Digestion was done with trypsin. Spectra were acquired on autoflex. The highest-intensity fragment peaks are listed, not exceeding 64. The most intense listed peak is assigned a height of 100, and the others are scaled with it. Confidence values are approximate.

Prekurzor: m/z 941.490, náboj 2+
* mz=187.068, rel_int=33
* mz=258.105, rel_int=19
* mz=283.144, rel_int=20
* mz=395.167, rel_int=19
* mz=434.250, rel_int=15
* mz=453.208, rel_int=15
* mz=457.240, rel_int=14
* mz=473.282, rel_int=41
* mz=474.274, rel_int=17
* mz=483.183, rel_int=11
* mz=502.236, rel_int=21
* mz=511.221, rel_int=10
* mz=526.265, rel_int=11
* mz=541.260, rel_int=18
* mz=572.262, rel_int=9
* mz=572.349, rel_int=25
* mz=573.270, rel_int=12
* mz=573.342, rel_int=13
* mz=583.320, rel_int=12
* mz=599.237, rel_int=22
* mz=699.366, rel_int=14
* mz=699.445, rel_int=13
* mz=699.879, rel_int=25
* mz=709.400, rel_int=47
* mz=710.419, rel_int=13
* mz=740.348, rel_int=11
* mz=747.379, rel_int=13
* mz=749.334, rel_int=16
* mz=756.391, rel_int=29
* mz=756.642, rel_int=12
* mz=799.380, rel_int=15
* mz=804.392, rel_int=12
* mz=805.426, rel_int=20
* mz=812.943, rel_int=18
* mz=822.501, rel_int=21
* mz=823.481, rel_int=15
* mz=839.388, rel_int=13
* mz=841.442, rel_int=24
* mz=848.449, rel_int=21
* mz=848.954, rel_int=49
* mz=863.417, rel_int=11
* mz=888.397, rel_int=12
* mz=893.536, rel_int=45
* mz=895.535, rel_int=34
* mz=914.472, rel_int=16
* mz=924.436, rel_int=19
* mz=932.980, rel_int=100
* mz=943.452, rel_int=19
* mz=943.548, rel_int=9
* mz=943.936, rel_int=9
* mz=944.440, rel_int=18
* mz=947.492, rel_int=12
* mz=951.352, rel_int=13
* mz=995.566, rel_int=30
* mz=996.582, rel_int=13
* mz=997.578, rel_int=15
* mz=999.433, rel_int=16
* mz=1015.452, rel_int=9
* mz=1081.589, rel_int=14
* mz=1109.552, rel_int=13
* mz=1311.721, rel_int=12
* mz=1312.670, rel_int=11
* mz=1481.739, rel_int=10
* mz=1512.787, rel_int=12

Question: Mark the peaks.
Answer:
m/z 473.282: y4+
m/z 572.349: y5+ +V
m/z 709.400: y6+ +H
m/z 822.501: y7+ +L
m/z 893.536: y8+ +A
m/z 1081.589: y10+ +ST
m/z 699.366: y13++ +STQ
m/z 756.391: y14++ +N
m/z 812.943: y15++ +I
m/z 848.449: y16++ +A
m/z 187.068: b2+ +AD
m/z 258.105: b3+ +A
m/z 572.262: b6+ +INS
m/z 888.397: b9+ +TQS
m/z 747.379: y14-H2O++
m/z 932.980: p-NH3++

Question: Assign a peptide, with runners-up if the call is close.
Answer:
  ADAINSTQSTALHVAVQR | high, 99%